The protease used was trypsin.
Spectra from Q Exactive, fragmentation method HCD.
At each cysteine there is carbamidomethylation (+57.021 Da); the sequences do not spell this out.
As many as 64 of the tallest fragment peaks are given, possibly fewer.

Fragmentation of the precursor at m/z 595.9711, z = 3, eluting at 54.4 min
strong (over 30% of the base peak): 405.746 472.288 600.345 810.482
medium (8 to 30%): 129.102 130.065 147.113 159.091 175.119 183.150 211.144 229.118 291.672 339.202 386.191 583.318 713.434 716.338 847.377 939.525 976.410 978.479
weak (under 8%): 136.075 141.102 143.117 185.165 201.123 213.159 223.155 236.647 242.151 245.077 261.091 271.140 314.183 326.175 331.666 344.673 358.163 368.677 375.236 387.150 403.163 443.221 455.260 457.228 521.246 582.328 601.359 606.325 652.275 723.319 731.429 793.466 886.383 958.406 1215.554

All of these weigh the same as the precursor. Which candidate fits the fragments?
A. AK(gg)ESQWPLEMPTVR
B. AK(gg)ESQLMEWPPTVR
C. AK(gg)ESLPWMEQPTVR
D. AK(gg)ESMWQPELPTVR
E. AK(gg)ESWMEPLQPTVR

Result: E, AK(gg)ESWMEPLQPTVR. Matching b and y ions: 6 for A, 6 for B, 7 for C, 8 for D and 14 for E.

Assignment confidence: confident, 99%
Interpreted peaks: y7 at 810.482, y4 at 472.288, y5 at 600.345, y7^2 at 405.746, internal PL-CO at 183.150, b5 at 716.338, b7 at 976.410, internal PLQ at 339.202, b6 at 847.377, internal PL at 211.144, y6 at 713.434, y1 at 175.119, y8 at 939.525, y5-NH3 at 583.318, imm. W at 159.091, y5-H2O^2 at 291.672, internal TV at 201.123, internal ME at 261.091, b2 at 314.183, y4-NH3 at 455.260, b7-H2O at 958.406, internal LQ at 242.151, y5-H2O at 582.328, y4^2 at 236.647, y3 at 375.236, y7-NH3 at 793.466, b3 at 443.221, internal ESW at 403.163